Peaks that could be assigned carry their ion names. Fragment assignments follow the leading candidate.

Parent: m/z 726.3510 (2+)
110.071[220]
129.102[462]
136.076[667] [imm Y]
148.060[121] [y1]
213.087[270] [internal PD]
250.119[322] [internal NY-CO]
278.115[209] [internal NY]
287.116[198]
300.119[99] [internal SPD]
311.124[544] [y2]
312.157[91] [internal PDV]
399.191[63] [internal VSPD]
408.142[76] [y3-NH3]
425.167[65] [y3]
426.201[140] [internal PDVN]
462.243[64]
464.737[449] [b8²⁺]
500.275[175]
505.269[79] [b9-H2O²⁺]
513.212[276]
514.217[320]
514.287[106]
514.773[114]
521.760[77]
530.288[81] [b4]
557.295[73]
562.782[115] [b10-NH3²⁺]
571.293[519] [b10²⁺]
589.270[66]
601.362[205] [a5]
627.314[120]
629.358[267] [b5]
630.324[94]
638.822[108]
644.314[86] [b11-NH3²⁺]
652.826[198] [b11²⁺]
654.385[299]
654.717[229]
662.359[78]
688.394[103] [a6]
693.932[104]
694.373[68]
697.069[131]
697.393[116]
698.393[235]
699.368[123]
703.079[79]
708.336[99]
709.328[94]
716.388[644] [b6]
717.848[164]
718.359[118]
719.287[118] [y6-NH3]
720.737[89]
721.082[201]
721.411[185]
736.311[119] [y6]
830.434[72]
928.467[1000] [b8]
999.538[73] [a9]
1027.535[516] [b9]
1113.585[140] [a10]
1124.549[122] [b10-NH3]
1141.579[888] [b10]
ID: RKMNVSPDVNYE - very high, 99%
Modifications: none | Molecular formula: C61H98N18O21S | Theoretical neutral mass: 1450.6875 Da | Share of listed intensity explained: 63% | Backbone bonds with an ion: 7 of 11 | Observed mass: 1450.687 Da | Residues whose order the peaks leave open: R1-N4, P7-D8

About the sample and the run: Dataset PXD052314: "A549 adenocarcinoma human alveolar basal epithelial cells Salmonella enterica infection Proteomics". Species in the dataset: Escherichia coli and Homo sapiens. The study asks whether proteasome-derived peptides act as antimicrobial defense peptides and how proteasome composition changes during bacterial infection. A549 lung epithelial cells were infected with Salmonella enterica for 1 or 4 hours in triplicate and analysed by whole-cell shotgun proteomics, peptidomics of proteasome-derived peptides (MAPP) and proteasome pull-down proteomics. Sample conditions: strain: A549; material: cells. Which protease was used? None; the peptides were measured undigested. MS2 spectra: HCD, acquired on Orbitrap Exploris 480.